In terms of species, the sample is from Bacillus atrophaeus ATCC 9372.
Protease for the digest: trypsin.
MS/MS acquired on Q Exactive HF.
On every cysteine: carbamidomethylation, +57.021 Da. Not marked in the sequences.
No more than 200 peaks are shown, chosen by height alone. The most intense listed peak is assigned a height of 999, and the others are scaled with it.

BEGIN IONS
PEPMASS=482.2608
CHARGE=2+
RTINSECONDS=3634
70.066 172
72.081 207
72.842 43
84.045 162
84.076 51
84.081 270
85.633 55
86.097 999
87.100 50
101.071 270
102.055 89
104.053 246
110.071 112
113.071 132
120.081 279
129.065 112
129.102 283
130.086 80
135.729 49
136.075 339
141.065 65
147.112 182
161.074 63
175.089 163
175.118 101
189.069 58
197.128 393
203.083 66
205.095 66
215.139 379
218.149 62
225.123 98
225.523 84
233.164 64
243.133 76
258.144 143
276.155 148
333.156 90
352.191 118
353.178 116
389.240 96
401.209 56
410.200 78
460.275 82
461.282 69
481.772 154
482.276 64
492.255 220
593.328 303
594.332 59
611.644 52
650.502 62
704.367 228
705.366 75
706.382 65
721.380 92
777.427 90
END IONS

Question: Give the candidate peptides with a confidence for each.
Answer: EIQGFIEK
Estimated probability: 0.99
Other candidates: nothing close

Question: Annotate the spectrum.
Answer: L/I immonium = 86.097 | a2 = 215.139 | y5 = 593.328 | y1-H2O = 129.102 | F immonium = 120.081 | Q immonium = 101.071 | K-NH3 immonium = 84.081 | y6-NH3 = 704.367 | y1 = 147.112 | E-H2O immonium = 84.045 | y2 = 276.155 | y2-H2O = 258.144 | y6-H2O²⁺ = 352.191 | b3-H2O = 353.178 | b2-H2O = 225.123 | y3 = 389.240 | y6 = 721.380 | internal QGF = 333.156 | a1 = 102.055 | y1-NH3 = 130.086 | b4-H2O = 410.200 | b2 = 243.133 | y6-NH3+i = 705.366 | internal GF = 205.095 | y5+i = 594.332 | L/I immonium+i = 87.100

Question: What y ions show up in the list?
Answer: y1, y2, y3, y5 and y6.